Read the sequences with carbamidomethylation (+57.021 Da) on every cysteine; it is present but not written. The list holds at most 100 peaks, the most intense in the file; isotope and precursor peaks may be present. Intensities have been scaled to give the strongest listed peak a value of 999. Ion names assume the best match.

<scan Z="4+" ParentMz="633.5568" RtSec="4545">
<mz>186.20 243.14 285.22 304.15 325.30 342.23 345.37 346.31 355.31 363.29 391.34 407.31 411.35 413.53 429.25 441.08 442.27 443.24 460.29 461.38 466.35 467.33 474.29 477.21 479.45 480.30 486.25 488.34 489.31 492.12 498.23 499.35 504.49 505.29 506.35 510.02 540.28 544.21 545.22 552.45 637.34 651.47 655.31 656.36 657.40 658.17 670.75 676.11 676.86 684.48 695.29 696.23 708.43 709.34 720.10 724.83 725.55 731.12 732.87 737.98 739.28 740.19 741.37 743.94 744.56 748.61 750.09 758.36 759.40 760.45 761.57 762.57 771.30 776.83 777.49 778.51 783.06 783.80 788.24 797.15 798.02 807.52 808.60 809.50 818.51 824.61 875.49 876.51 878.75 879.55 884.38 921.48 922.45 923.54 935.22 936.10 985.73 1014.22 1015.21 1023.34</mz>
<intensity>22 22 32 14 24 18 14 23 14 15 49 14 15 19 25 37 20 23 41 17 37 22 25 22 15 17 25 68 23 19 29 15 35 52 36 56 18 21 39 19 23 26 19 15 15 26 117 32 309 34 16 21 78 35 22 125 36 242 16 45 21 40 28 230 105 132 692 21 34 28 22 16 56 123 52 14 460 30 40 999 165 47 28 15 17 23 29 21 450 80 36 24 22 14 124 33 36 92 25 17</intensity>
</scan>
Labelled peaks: y17++ 797.15, y23+++ 750.09, y24+++ 783.06, y18++ 878.75, y22+++ 731.12, y23-H2O+++ 743.94, y16++ 748.61, y22-H2O+++ 724.83, y19++ 935.22, b24+++ or y24-H2O+++ 776.83, y21-H2O+++ or y21-NH3+++ 670.75, y21++ 1014.22, b5 505.29, y10 884.38, y14++ 684.48, b3 285.22
Candidate: ANVGYGTIYPGAMSHQSGSAGHLAGK
Probability correct: 99%
Precursor error: -1.7 ppm
Intensity explained: 58%
Bonds covered: 10 of 25
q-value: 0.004
Protein's organism: Bdellovibrio bacteriovorus
Precursor neutral mass: 2530.198 Da
Stretches of unproven order: A1-N2, G6-T7, G11-A12, M13-Q16, S17-K26

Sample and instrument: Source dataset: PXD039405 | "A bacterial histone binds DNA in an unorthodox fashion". The digesting enzyme was trypsin. The spectra were recorded with CID fragmentation. Fragment masses are of low resolution, good to about 0.5 m/z.